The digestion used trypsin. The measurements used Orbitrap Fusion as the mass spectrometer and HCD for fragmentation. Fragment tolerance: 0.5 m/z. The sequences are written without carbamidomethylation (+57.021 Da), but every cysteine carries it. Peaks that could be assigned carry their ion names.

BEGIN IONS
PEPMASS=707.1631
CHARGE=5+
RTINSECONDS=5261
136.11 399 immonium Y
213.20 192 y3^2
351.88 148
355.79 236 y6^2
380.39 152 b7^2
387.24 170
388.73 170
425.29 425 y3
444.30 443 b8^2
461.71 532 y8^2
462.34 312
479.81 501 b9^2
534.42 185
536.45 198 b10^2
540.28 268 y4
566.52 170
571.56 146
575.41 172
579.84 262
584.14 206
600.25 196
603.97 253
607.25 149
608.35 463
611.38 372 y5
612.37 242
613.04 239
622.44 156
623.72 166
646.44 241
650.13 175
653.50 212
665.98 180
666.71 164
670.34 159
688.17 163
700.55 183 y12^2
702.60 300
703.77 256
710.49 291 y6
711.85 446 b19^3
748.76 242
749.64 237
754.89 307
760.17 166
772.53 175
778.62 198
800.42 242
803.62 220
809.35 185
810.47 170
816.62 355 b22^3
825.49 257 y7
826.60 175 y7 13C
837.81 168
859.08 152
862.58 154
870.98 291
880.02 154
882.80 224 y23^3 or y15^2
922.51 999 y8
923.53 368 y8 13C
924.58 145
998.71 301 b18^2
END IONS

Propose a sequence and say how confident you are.
NAHAVEHQALALIDRQLDHLSNYPDVADHLR, probability 0.99

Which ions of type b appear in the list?
b7, b8, b9, b10, b18, b19 and b22.